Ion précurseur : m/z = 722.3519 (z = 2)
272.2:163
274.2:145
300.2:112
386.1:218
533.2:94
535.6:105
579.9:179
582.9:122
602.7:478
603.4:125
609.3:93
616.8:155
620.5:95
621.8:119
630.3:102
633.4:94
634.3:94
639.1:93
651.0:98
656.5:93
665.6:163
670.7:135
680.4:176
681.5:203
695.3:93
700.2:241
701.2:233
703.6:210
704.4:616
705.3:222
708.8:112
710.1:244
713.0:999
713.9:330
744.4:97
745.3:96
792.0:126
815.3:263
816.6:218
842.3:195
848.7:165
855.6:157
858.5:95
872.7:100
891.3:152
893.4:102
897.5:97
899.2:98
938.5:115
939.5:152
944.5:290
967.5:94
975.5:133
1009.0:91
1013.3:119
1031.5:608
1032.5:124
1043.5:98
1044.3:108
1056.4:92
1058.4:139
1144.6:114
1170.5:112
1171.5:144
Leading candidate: LGELSEDPDVDVR
Conf.: 99%
Next best: none close
Molecular formula: C60H98N16O25 | Error: +0.2 ppm | Intensity explained: 30% | Cleavages seen: 6 of 12 | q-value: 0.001 | From protein: Phosphatase PP2A regulatory subunit A/Splicing factor 3B subunit 1-like HEAT repeat domain-containing protein (KP509_12G057300, A0A8T2TJB9) | Position in protein: 575-587 | Organism: Ceratopteris richardii | Cleavage: one end was not made by the enzyme
Marked peaks:
272.2	a3
274.2	y2
300.2	b3
700.2	y6
713.0	prec-18^2
744.4	b7
815.3	y7
938.5	b9-18
944.5	y8
1031.5	y9
1032.5	y9+i
1144.6	y10
1170.5	b11

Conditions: Sampled organism(s): Ceratopteris richardii. Proteolysis was carried out with trypsin. The data come from Orbitrap Fusion. Fragment masses are of low resolution, good to about 0.5 m/z.